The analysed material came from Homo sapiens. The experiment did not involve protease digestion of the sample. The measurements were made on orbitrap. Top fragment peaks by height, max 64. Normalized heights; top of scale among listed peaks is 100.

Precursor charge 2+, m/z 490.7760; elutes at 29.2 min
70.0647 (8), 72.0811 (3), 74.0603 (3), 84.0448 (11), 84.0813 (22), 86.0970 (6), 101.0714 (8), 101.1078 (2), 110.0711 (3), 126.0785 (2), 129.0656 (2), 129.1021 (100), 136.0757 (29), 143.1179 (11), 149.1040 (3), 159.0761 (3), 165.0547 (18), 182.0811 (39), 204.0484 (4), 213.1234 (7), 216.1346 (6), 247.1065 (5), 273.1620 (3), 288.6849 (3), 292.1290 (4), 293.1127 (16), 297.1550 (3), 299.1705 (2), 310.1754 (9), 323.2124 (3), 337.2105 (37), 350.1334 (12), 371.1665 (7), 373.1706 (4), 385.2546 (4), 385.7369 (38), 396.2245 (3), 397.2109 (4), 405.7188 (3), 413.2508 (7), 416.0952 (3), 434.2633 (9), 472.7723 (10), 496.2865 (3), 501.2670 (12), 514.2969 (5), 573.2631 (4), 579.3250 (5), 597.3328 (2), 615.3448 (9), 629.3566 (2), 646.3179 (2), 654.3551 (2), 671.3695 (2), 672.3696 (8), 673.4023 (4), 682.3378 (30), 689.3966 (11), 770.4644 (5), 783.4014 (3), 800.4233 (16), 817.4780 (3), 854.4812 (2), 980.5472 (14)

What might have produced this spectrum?
GLKPSTSKY (prob. 98%)

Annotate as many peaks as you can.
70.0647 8 Imm-P
72.0811 3 unknown
74.0603 3 Imm-T
84.0448 11 unknown
84.0813 22 Imm-K-17
86.0970 6 Imm-L/I
101.0714 8 unknown
101.1078 2 Imm-K
110.0711 3 unknown
126.0785 2 unknown
129.0656 2 unknown
129.1021 100 unknown
136.0757 29 Imm-Y
143.1179 11 a2
149.1040 3 unknown
159.0761 3 unknown
165.0547 18 unknown
182.0811 39 y1
204.0484 4 unknown
213.1234 7 unknown
216.1346 6 unknown
247.1065 5 unknown
273.1620 3 unknown
288.6849 3 unknown
292.1290 4 unknown
293.1127 16 unknown
297.1550 3 unknown
299.1705 2 unknown
310.1754 9 y2
323.2124 3 unknown
337.2105 37 unknown
350.1334 12 unknown
371.1665 7 unknown
373.1706 4 internal-PSTS
385.2546 4 unknown
385.7369 38 unknown
396.2245 3 unknown
397.2109 4 y3
405.7188 3 y7^2+
413.2508 7 unknown
416.0952 3 unknown
434.2633 9 unknown
472.7723 10 unknown
496.2865 3 unknown
501.2670 12 internal-PSTSK
514.2969 5 unknown
573.2631 4 unknown
579.3250 5 unknown
597.3328 2 unknown
615.3448 9 unknown
629.3566 2 unknown
646.3179 2 unknown
654.3551 2 unknown
671.3695 2 b7
672.3696 8 unknown
673.4023 4 unknown
682.3378 30 y6
689.3966 11 unknown
770.4644 5 unknown
783.4014 3 unknown
800.4233 16 unknown
817.4780 3 unknown
854.4812 2 unknown
980.5472 14 unknown

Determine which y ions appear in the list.
y1, y2, y3, y6 and y7.